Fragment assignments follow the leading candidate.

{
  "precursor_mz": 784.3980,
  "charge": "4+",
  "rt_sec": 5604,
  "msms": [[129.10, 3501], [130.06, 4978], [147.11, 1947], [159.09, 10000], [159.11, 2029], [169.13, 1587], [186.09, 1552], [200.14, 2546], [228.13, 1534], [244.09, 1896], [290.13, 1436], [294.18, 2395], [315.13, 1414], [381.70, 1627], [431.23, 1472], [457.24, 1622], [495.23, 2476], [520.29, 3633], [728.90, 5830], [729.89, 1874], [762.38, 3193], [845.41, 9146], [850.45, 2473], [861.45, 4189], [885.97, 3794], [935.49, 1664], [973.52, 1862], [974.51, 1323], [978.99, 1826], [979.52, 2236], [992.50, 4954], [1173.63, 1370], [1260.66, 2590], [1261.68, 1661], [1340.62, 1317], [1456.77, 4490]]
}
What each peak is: 129.10 = y1-H2O+, 147.11 = y1+, 159.09 = W immonium, 186.09 = AN internal, 244.09 = NE internal, 294.18 = y2+, 315.13 = ANE internal, 381.70 = b7++, 431.23 = b8++, 457.24 = y3+, 495.23 = b4+, 728.90 = y13++, 762.38 = b7+, 845.41 = y7+, 850.45 = y15++, 861.45 = b8+, 885.97 = y16++, 935.49 = y17++, 973.52 = y8+, 974.51 = b9-H2O+, 978.99 = y18++, 992.50 = b9+, 1173.63 = y10+, 1260.66 = y11+, 1456.77 = y13+
Ranked matches: {"DKNHPAVVMWSVANEPVSSLKPAGYYFK": 0.99}
Mods: none
Chemical formula: C145H216N36O40S
Monoisotopic mass: 3133.5695 Da
Precursor error: -2.1 ppm
Explained intensity: 76%
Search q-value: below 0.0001
Taxon: Rattus norvegicus

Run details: Origin (species): Rattus norvegicus. Proteolysis was carried out with trypsin. The measurements were made on Q Exactive.